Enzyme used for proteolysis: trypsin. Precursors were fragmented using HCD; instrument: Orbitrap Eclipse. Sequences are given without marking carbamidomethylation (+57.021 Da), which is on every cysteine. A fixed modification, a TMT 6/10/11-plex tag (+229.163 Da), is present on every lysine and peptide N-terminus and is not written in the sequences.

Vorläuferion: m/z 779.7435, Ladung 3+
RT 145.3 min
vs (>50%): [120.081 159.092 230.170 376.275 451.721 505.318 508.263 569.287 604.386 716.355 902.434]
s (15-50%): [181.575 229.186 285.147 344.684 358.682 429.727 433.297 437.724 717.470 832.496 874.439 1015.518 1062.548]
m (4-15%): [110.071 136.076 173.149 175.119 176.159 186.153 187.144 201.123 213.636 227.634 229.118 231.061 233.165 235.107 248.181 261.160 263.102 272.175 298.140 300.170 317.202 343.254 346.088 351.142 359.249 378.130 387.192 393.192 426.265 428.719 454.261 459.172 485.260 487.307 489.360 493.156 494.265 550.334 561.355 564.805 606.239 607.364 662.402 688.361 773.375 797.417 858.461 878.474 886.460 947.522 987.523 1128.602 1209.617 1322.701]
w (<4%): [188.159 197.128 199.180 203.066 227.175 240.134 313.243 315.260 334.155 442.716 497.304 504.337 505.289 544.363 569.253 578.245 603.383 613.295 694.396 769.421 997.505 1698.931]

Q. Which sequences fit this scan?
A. SHDFWLLFDDDIVEK [0.99]

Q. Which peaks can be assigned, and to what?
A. 110.071 is H immonium, 120.081 is F immonium, 159.092 is W immonium, 199.180 is int LL-CO, 201.123 is int DI-CO, 203.066 is int DD-CO, 227.175 is int LL, 227.634 is b2++, 229.118 is int DI, 230.170 is tag ion, 231.061 is int DD, 233.165 is int LF-CO, 235.107 is int DF-CO, 261.160 is int LF, 263.102 is int DF, 272.175 is int WL-CO, 285.147 is b3++, 300.170 is int WL, 317.202 is b1, 334.155 is int FW, 346.088 is int DDD, 358.682 is b4++, 359.249 is y1-NH3, 376.275 is y1, 378.130 is int FDD, 426.265 is a2, 442.716 is b5-H2O++, 451.721 is b5++, 454.261 is b2, 459.172 is int DDDI, 487.307 is y2-H2O, 493.156 is int FDDD, 505.318 is y2, 508.263 is b6++, 564.805 is b7++, 569.287 is b3, 604.386 is y3, 688.361 is a4, 716.355 is b4, 717.470 is y4, 832.496 is y5, 874.439 is a5, 902.434 is b5, 947.522 is y6, 987.523 is a6, 997.505 is b6-H2O, 1015.518 is b6, 1062.548 is y7, 1128.602 is b7, 1209.617 is y8, 1322.701 is y9

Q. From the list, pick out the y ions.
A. y1, y2, y3, y4, y5, y6, y7, y8 and y9.

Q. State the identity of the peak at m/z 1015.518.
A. m/z 1015.518 = b6; the first 6 residues (SHDFWL), charge 1+.

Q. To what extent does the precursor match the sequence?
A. The calculated m/z is 779.7438, so the error is -0.3 ppm.

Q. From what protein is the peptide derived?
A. Ubiquitin carboxyl-terminal hydrolase 12 (Usp12, Q9D9M2), residues 324 to 338.